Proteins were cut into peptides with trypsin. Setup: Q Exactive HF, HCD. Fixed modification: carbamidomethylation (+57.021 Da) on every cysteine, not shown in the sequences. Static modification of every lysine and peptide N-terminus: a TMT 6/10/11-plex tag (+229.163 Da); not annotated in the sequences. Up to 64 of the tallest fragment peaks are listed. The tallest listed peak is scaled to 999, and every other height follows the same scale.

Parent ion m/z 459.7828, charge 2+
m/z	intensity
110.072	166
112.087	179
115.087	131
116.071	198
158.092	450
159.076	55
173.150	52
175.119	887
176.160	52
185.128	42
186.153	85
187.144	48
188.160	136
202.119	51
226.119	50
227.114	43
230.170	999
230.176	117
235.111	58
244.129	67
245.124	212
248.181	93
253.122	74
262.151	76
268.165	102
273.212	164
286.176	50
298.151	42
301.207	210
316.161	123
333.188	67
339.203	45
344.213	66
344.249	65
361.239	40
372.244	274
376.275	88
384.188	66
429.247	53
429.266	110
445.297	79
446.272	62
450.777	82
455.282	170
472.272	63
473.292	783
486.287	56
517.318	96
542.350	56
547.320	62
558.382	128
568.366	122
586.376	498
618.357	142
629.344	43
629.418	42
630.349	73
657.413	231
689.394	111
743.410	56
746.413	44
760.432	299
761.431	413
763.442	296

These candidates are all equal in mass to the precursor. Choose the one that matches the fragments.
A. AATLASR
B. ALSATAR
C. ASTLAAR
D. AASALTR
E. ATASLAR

A, peptide AATLASR.

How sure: 99%
Interpreted peaks:
imm R-17 112.087
y1-17 158.092
int(AS) 159.076
y1 175.119
int(LA) 185.128
cleaved tag 230.170
y2-17 245.124
y2 262.151
int(ATL-18) 268.165
a1 273.212
int(ATL) 286.176
b1 301.207
y3-17 316.161
y3 333.188
a2 344.249
b2 372.244
y4-17 429.247
a3 445.297
y4 446.272
parent-18^2 450.777
b3-18 455.282
b3 473.292
y5 547.320
a4 558.382
b4-18 568.366
b4 586.376
y6 618.357
a5 629.418
b5 657.413